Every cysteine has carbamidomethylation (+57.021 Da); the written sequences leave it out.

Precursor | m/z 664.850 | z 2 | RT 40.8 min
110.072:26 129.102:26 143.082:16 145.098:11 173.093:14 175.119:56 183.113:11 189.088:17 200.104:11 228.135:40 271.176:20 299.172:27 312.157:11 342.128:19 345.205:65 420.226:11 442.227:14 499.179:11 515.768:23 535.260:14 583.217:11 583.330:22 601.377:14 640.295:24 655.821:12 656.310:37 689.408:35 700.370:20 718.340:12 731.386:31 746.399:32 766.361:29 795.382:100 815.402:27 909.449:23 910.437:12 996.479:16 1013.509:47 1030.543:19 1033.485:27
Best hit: VGAAPEDIRGTSR - 90%
PTMs: none | Formula: C54H93N19O20 | Monoisotopic mass: 1327.6844 Da | Bonds covered: 5 of 12 | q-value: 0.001
Peak annotations:
* 129.102 = a2
* 175.119 = y1
* 200.104 = int(GAA)
* 228.135 = b3
* 271.176 = a4
* 299.172 = b4
* 342.128 = int(PED)
* 345.205 = y6^2
* 420.226 = y4
* 515.768 = y9^2
* 640.295 = b7
* 689.408 = y6
* 1013.509 = y9-17

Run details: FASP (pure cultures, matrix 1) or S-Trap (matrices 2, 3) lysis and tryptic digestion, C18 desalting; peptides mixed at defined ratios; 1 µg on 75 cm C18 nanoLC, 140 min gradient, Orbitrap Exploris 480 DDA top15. Cleavage enzyme: trypsin. Precursors were fragmented using HCD; instrument: Orbitrap Exploris 480.